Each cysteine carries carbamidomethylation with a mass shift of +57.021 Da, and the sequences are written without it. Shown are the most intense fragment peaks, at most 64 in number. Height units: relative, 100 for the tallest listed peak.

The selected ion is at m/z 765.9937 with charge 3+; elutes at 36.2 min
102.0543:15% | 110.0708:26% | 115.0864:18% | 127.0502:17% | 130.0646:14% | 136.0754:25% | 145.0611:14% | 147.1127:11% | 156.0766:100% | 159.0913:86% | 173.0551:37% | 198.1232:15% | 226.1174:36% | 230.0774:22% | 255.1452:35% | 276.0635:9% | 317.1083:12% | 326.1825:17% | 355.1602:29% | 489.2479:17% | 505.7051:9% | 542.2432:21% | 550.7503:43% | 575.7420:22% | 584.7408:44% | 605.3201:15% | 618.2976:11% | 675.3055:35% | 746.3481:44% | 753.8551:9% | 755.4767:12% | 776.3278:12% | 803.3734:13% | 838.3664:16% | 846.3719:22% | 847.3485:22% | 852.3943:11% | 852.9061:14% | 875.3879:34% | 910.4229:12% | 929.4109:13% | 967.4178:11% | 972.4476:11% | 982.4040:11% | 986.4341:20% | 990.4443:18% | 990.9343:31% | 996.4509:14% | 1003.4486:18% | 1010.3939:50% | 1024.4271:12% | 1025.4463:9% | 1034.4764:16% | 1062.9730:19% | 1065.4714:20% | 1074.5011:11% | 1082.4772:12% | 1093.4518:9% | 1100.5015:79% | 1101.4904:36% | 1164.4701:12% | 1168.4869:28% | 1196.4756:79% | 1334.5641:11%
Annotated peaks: imm E (102.0543) | imm H (110.0708) | imm Y (136.0754) | a2 (145.0611) | y1 (156.0766) | imm W (159.0913) | b2 (173.0551) | int(PQ-28) (198.1232) | int(PQ) (226.1174) | b3 (230.0774) | y2 (255.1452) | int(CD) (276.0635) | b4 (317.1083) | y3 (326.1825) | int(PQE) (355.1602) | y4 (489.2479) | b9(2+) (505.7051) | y10-17(2+) (542.2432) | y10(2+) (550.7503) | int(VRYW) (605.3201) | y5 (618.2976) | y6 (675.3055) | y7 (746.3481) | y13(2+) (803.3734) | b8 (847.3485) | y14(2+) (852.9061) | y8 (875.3879) | y15(2+) (910.4229) | a9 (982.4040) | y9-17 (986.4341) | y16(2+) (990.4443) | y9 (1003.4486) | b9 (1010.3939) | y17-17(2+) (1025.4463) | y10-18 (1082.4772) | y10 (1100.5015) | a10 (1168.4869) | b10 (1196.4756)
Peptide call: GDGSCDVRYWPQEAGEYAVH (prob. 99%)
Molecular formula: C99H138N28O34S
Monoisotopic mass: 2294.9651 Da
Precursor mass error: -2.5 ppm
Bond coverage: 18 of 19
From protein: Filamin-A (FLNA, P21333)
Position in protein: 627-646
Species: Homo sapiens

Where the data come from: The material is from Homo sapiens. The method of fragmentation was HCD.